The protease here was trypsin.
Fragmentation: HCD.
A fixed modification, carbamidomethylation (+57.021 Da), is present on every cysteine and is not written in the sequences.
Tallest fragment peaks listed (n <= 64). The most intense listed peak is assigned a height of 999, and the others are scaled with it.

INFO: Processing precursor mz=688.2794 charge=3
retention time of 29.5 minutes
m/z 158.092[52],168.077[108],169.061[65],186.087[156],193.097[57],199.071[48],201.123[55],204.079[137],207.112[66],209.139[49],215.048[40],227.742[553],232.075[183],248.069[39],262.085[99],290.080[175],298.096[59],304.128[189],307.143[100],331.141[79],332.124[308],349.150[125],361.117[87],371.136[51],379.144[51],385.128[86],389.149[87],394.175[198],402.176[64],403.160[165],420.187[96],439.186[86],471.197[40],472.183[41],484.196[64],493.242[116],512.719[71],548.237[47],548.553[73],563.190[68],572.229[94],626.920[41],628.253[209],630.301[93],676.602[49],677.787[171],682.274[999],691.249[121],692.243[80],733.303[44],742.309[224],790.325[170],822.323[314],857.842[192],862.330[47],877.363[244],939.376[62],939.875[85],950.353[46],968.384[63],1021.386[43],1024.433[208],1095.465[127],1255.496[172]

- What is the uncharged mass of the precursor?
  The expression (m/z − 1.00728) × 3 evaluates to 2061.816 Da.

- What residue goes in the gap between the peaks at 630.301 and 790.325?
  Delta = 160.024; match: cysteine (C) with carbamidomethylation (residue mass 160.031).

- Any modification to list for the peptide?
  No reportable modification.

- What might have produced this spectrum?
  * QGYACEVCAFSCHVSCK (almost certain)

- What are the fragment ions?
  158.09 [a2+]; 168.08 [b2-H2O+]; 169.06 [b2-NH3+]; 186.09 [b2+]; 204.08 [int AC-CO]; 232.08 [int AC]; 248.07 [int SC]; 262.09 [int CE-CO]; 290.08 [int CE]; 298.10 [int CH]; 307.14 [y2+]; 331.14 [b3-H2O+]; 332.12 [b3-NH3+]; 349.15 [b3+]; 361.12 [int ACE]; 371.14 [int CEV-H2O]; 379.14 [int CAF]; 385.13 [int SCH]; 389.15 [int CEV]; 394.18 [y3+]; 402.18 [b4-H2O+]; 403.16 [b4-NH3+]; 420.19 [b4+]; 439.19 [y7++]; 484.20 [int SCHV]; 493.24 [y4+]; 512.72 [y8++]; 548.24 [y9++]; 563.19 [b5-NH3+]; 572.23 [y14+++]; 628.25 [y10++]; 630.30 [y5+]; 677.79 [y11++]; 682.27 [precursor-H2O+++]; 691.25 [b6-H2O+]; 733.30 [y12-H2O++]; 742.31 [y12++]; 790.33 [y6+]; 822.32 [y13++]; 857.84 [y14++]; 877.36 [y7+]; 939.38 [y15++]; 939.88 [y15++ isotope]; 950.35 [b8-H2O+]; 1021.39 [b9-H2O+]; 1024.43 [y8+]; 1095.47 [y9+]; 1255.50 [y10+]